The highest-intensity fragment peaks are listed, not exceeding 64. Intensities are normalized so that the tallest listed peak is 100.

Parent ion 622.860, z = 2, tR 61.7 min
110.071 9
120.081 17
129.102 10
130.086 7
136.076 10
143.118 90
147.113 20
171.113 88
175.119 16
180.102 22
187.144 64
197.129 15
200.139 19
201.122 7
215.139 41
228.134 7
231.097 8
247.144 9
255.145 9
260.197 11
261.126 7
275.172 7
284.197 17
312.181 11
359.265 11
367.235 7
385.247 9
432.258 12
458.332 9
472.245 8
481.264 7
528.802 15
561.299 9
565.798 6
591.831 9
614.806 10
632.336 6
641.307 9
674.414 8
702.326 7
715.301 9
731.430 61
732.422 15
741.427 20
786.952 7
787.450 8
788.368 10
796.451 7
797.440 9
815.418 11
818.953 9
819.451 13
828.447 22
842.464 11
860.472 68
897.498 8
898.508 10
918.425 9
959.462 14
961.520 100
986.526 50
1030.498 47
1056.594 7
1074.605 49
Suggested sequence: AVLTEGTDVVIK
Certainty: 0.99
Chemical formula: C55H97N13O19
Backbone bonds with an ion: 9 of 11
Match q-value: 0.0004
Protein match: Isoleucine--tRNA ligase, mitochondrial (Iars2, A0A0G2K261)
Position in protein: 434-445
Species: Rattus norvegicus
Observed mass: 1243.705 Da
Order taken from the database: A1-V2, T7-D8
Peaks accounted for: y9 at 961.520, a2 at 143.118, b2 at 171.113, y8 at 860.472, int(LT-CO) at 187.144, y7 at 731.430, y10 at 1074.605, int(LT) at 215.139, y1 at 147.113, b3 at 284.197, y10-H2O++ at 528.802, int(LT-H2O) at 197.129, y8-H2O at 842.464, y2 at 260.197, y3 at 359.265, y1-H2O at 129.102, b4 at 385.247, y4 at 458.332, int(TE) at 231.097, y6 at 674.414, y10-H2O at 1056.594, y9++ at 481.264, b4-H2O at 367.235, y1-NH3 at 130.086

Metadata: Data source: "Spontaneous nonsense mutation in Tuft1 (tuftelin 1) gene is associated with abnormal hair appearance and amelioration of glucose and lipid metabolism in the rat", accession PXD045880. Origin (species): Rattus norvegicus. Sample details: strain: BXH6 recombinant inbred; material: liver; genotype: Tuft1 nonsense mutant. The peptides come from proteins digested with trypsin. The instrument in this experiment was Orbitrap Exploris 480; ions were fragmented by HCD.